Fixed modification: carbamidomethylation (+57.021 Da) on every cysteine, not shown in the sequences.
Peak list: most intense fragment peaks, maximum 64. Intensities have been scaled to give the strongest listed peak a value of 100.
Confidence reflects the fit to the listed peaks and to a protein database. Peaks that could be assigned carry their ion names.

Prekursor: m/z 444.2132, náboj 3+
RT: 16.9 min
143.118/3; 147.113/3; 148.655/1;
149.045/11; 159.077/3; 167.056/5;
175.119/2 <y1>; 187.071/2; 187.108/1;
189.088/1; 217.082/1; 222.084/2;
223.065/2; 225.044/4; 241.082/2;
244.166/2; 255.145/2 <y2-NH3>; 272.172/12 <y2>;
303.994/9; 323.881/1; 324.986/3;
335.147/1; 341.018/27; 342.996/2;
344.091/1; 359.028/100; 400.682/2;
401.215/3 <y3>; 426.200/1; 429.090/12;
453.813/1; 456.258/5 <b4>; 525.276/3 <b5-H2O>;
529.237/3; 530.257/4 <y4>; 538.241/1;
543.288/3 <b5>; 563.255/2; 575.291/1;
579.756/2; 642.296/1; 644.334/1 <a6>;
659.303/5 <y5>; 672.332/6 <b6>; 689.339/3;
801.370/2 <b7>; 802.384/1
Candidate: ERVASEEEEPR
Confidence: 0.99
Calculated mass: 1329.6161 Da; Explained intensity: 18%; Organism: Bos taurus; Order not shown by the fragments: E1-A4

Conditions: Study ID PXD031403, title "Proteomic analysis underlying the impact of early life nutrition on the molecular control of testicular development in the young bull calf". The sample material stems from Bos taurus. The protease used was trypsin. These are HCD spectra acquired on Q Exactive.